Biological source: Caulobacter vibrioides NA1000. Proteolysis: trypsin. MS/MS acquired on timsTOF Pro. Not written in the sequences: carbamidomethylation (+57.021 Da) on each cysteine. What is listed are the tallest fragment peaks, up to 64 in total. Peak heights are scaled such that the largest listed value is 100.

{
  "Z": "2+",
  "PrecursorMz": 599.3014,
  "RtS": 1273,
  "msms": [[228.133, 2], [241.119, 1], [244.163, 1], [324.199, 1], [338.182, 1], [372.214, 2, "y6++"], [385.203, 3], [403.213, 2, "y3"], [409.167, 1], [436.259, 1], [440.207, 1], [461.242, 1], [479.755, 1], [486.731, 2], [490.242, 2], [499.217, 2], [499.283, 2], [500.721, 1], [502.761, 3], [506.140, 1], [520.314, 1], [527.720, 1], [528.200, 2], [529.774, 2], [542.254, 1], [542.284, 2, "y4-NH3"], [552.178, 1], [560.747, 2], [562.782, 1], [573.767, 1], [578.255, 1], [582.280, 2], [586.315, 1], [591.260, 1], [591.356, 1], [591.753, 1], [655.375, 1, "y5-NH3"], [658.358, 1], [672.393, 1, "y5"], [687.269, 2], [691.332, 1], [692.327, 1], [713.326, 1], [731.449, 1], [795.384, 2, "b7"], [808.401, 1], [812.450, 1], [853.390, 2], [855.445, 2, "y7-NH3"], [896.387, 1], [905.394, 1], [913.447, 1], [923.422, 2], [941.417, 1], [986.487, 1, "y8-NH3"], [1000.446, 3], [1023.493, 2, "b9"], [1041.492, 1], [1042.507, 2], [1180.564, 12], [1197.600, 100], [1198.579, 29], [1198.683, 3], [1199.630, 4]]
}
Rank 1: GHMEAIRPMR [75%] or anything else [25%]
Measured neutral mass: 1196.588 Da